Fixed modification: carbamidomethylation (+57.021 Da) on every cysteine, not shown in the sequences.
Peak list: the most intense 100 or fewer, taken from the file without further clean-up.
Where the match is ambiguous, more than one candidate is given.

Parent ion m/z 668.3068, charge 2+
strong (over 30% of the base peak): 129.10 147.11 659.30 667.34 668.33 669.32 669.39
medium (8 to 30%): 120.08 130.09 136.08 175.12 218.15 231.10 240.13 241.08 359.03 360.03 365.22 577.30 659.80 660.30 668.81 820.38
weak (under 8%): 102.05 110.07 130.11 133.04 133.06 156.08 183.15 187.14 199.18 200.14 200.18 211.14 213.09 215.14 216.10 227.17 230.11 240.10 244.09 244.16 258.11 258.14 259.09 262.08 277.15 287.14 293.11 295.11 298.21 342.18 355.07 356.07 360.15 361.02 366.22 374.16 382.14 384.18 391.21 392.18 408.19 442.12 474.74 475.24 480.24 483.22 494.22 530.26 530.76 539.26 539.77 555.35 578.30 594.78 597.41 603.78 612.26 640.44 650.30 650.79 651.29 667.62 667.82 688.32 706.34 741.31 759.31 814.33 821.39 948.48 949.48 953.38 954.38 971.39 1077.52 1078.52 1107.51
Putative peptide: EEEKNEPDFAK - 0.99
Modifications: none
Calculated monoisotopic mass: 1334.5990 Da
Explained intensity: 46%
Cleavages seen: 9 of 10
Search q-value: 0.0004
Residues the ladder does not order: none
Interpreted peaks: a1 at 102.05, imm F at 120.08, y1-H2O at 129.10, y1-NH3 at 130.09, y1-H2O isotope at 130.11, y1 at 147.11, y2-H2O at 200.14, internal-PD at 213.09, internal-NE-CO at 216.10, y2 at 218.15, a2 at 231.10, internal-EK-H2O at 240.13, b2-H2O at 241.08, internal-NE at 244.09, internal-EK at 258.14, b2 at 259.09, internal-PDF at 360.15, y3 at 365.22, y3 isotope at 366.22, y8++ at 474.74, y4 at 480.24, y9-H2O++ at 530.26, y9-H2O++ isotope at 530.76, y9++ at 539.26, y9++ isotope at 539.77, y5 at 577.30, y5 isotope at 578.30, y10-H2O++ at 594.78, b5-H2O at 612.26, precursor-H2O++ at 659.30, precursor-H2O++ isotope at 659.80, precursor-H2O++ 2nd isotope at 660.30, y6-H2O at 688.32, y6 at 706.34, b6-H2O at 741.31, b6 at 759.31, y7 at 820.38, y7 isotope at 821.39, y8 at 948.48, y8 isotope at 949.48, b8-H2O at 953.38, b8-H2O isotope at 954.38, b8 at 971.39, y9 at 1077.52, y9 isotope at 1078.52

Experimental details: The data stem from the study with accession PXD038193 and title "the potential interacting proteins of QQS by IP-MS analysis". Material from Arabidopsis thaliana was analysed. Conditions of this sample: material: anthers; time: flower stage 12-15; genotype: QQS overexpression (35S:QQS-Flag); extract: anti-FLAG immunoprecipitation. enzyme=trypsin. Acquisition details: instrument LTQ, fragmentation HCD.